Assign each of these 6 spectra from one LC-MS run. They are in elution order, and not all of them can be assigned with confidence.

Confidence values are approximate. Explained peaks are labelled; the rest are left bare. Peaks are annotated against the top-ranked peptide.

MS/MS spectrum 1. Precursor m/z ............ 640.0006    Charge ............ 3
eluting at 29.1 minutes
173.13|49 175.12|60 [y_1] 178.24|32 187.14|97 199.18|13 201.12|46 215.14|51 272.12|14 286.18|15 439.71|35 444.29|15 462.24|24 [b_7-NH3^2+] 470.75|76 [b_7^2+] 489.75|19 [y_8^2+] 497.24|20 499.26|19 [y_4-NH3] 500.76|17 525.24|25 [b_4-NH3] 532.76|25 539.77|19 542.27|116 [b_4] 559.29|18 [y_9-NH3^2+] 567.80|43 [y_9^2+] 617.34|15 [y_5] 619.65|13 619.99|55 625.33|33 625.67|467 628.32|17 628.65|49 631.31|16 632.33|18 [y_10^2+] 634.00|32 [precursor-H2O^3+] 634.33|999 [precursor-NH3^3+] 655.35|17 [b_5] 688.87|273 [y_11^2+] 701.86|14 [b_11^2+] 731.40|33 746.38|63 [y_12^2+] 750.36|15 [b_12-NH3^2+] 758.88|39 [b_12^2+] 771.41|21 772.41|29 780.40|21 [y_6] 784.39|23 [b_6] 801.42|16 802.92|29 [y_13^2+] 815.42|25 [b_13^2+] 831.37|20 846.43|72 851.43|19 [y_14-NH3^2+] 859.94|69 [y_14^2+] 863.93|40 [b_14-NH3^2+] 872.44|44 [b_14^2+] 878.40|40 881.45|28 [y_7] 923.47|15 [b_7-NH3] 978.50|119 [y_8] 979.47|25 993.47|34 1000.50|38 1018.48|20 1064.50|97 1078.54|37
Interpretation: [Carbamyl]-RNLDIERPTYTNLNR (confidence 0.80)
Precursor neutral mass: 1916.980 Da

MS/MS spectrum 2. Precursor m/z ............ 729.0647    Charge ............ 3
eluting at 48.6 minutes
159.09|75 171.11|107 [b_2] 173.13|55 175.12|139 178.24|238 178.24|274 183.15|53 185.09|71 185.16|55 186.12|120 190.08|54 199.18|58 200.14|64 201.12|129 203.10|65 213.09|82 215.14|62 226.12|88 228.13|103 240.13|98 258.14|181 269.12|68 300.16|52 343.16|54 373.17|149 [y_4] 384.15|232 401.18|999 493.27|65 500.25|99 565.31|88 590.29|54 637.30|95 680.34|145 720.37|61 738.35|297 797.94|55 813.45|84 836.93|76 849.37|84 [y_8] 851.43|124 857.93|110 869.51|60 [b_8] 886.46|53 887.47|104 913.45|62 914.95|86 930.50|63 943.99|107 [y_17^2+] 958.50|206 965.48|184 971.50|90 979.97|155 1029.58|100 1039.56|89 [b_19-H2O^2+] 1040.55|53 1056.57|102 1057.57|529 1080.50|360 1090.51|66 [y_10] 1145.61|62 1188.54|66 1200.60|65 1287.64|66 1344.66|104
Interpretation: LGKTEIVQLLLQHMAHPDAA (confidence 0.75)
Precursor neutral mass: 2184.172 Da

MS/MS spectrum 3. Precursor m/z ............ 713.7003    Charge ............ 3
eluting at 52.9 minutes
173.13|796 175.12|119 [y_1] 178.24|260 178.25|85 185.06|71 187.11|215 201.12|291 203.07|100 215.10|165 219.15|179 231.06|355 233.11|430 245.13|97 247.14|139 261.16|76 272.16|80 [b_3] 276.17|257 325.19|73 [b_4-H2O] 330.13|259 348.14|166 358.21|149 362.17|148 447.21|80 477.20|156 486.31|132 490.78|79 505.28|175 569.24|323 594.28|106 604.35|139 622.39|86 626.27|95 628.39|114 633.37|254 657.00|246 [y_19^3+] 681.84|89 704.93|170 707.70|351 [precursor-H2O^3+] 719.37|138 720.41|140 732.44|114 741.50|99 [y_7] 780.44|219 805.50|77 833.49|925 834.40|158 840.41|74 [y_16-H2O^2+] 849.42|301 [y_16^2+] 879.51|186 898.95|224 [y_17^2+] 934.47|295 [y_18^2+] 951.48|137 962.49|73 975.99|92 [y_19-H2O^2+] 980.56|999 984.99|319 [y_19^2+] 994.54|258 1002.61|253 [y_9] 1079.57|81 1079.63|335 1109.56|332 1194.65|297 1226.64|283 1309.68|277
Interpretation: GLTAVSNNAGVDNFGLGLLLR + a calcium ion in place of two protons (+37.947 Da) (site open) (confidence 0.40)
Precursor neutral mass: 2138.079 Da

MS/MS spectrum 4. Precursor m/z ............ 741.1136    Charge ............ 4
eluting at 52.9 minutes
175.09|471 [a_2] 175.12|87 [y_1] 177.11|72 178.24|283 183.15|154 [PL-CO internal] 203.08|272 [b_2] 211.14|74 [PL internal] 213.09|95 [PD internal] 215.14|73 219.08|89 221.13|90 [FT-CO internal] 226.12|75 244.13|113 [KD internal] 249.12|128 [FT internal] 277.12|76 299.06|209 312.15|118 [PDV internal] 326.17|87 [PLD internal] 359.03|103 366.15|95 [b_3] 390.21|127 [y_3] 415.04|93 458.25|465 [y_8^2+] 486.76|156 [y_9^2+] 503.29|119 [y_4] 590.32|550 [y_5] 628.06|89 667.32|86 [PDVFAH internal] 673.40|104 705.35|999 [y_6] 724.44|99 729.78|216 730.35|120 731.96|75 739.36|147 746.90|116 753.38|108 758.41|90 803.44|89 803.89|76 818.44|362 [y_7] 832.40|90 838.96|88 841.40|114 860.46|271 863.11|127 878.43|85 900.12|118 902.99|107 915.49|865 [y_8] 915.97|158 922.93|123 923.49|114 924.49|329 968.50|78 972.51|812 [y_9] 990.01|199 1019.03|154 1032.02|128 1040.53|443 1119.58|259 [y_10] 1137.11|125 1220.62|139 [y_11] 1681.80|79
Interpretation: AMYPDVFAHFKDFTATFGPLDSLNTR (confidence 0.90)
Mass error: +2.9 ppm
Cleavages seen: 12 of 25
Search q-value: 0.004
Species: Homo sapiens
Precursor neutral mass: 2960.425 Da
Termini: one end was not made by the enzyme

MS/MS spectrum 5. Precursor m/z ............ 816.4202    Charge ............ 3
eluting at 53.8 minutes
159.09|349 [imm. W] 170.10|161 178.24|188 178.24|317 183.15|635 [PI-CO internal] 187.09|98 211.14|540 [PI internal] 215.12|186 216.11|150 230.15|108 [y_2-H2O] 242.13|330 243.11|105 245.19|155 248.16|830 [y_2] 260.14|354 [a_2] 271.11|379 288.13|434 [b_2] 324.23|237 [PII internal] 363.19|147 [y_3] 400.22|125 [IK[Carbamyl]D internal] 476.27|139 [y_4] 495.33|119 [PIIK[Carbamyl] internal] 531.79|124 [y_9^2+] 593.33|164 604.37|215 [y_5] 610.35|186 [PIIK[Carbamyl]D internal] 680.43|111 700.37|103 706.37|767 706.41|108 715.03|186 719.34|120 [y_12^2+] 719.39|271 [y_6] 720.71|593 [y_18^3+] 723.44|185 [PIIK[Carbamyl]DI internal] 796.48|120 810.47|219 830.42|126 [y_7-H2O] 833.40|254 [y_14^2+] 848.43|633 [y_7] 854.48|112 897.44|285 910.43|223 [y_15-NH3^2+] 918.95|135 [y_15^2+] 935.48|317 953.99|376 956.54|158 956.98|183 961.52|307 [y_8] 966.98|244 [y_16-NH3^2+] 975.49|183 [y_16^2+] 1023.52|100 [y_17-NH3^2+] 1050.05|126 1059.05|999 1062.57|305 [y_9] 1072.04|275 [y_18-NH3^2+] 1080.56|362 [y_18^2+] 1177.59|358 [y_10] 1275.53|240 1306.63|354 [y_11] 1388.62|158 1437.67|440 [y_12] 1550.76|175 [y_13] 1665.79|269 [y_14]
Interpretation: WTPIIK[Carbamyl]DIMEDTIEDKLDTK (confidence 0.90)
Mass error: +3.5 ppm
Cleavages seen: 16 of 19
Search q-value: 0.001
Species: Homo sapiens
Precursor neutral mass: 2446.239 Da

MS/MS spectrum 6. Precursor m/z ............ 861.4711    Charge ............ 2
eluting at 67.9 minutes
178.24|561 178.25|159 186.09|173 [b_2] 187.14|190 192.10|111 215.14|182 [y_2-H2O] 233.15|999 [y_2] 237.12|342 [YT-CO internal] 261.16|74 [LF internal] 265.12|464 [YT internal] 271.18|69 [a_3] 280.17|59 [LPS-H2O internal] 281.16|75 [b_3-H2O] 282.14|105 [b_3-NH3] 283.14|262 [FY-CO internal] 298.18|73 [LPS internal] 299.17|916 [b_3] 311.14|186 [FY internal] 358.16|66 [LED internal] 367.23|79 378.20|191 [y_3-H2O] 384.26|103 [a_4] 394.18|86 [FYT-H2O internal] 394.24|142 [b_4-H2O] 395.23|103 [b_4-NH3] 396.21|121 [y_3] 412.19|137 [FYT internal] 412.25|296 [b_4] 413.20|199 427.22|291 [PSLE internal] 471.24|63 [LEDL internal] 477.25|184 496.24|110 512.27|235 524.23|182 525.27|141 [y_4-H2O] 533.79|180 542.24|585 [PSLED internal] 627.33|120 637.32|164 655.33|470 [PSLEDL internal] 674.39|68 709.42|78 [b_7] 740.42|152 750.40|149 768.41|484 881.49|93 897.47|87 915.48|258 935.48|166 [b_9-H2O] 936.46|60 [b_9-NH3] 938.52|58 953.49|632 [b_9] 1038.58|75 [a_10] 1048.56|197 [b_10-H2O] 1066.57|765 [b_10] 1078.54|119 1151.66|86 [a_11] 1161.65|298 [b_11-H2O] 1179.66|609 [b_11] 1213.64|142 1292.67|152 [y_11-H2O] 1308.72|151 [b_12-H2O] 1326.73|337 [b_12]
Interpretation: QGLLPSLEDLLFYTI (confidence 0.99)
Mass error: -0.6 ppm
Cleavages seen: 9 of 14
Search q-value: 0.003
Species: Homo sapiens
Precursor neutral mass: 1720.928 Da
Termini: one end was not made by the enzyme

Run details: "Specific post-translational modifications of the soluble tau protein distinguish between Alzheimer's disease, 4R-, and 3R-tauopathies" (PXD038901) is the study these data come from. Sampled organism(s): Homo sapiens. The protease here was trypsin. Instrument: Orbitrap Fusion Lumos; fragmentation: HCD.